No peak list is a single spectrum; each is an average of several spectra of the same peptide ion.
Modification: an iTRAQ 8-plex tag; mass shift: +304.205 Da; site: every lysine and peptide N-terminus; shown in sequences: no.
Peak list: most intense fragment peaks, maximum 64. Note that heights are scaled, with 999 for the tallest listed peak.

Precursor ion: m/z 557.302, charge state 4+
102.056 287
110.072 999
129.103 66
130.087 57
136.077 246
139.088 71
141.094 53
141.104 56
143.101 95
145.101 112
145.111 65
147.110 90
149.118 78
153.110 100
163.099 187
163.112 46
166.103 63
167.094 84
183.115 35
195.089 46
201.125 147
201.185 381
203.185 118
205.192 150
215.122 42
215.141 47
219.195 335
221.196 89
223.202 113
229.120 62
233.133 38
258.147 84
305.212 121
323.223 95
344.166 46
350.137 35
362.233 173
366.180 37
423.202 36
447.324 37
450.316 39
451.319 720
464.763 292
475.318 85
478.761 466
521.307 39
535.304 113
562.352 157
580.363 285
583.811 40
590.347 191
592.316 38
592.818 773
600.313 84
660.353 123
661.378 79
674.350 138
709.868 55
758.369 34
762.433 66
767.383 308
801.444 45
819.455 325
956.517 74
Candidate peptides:
* GIDATGHIDYADLEK - 99%
Molecular formula: C84[13C]14H156N24[15N]2O32 | Share of listed intensity explained: 64% | Backbone bonds with an ion: 13 of 14 | Source protein: Serine hydroxymethyltransferase (glyA, P0A825) | Protein positions: 146-160
What each peak is:
  102.056 immonium E
  110.072 immonium H
  136.077 immonium Y
  167.094 int. GH-CO
  195.089 int. GH
  201.125 int. ID-CO
  229.120 int. ID
  305.212 intact tag
  350.137 int. DYA
  362.233 b1
  366.180 int. HID
  423.202 int. GHID
  447.324 a2
  451.319 y1
  475.318 b2
  478.761 b7++
  535.304 b8++
  562.352 a3
  580.363 y2
  583.811 b9-H2O++
  590.347 b3
  592.818 b9++
  674.350 b10++
  709.868 b11++
  758.369 b12-H2O++
  762.433 b5
  767.383 b12++
  801.444 b6-H2O
  819.455 b6
  956.517 b7

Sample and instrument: Source organism: Escherichia coli. Tandem mass spectra were obtained by HCD.